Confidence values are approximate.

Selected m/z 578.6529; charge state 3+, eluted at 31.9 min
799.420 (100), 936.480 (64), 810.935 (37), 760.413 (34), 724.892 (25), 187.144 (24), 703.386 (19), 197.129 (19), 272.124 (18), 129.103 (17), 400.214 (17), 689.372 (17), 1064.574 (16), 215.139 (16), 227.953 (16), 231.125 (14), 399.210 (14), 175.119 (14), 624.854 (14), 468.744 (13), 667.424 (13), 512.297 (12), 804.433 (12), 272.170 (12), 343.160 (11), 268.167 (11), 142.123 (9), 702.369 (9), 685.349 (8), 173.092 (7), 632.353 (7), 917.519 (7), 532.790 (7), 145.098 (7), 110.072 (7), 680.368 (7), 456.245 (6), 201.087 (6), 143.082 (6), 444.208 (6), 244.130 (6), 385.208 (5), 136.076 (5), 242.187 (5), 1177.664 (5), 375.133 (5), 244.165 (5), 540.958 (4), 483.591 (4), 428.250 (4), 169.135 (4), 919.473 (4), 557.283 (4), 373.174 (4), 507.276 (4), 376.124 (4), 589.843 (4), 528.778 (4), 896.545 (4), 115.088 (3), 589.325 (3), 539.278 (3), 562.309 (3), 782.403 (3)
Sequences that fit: {"ITAAEALKHPW(+3.99)ISHR": "strong"}
Modifications: oxidation to kynurenine on W11; Theoretical neutral mass: 1732.9373 Da; Intensity explained: 76%; Bonds covered: 13 of 14; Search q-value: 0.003; Order not fixed by the main ion series: S13-H14
Peak labels:
H immonium 110.072
int AA-CO 115.088
int AA 143.082
int TA-CO 145.098
int TA 173.092
y1+ 175.119
a2+ 187.144
b2-H2O+ 197.129
int AE 201.087
b2+ 215.139
int LK 242.187
int TAA 244.130
b3-H2O+ 268.167
int AAE 272.124
int AAEA 343.160
int TAAE 373.174
int AEAL 385.208
y3+ 399.210
y6++ 400.214
y7++ 468.744
y13+++ 507.276
y4+ 512.297
y8++ 532.790
b6-H2O+ 539.278
y14+++ 540.958
y10++ 624.854
y11-H2O++ 680.368
y5-NH3+ 685.349
y11++ 689.372
y5+ 702.369
y12++ 724.892
y13++ 760.413
y6+ 799.420
y14++ 810.935
b9-H2O+ 917.519
y7+ 936.480
y8+ 1064.574
y9+ 1177.664

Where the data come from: Organisms in this study: Mus musculus and Heterocephalus glaber. Experimental condition: extract: in-gel tryptic digest. Proteins were proteolysed with trypsin. Note that the data were acquired on Orbitrap Exploris 480 with HCD fragmentation.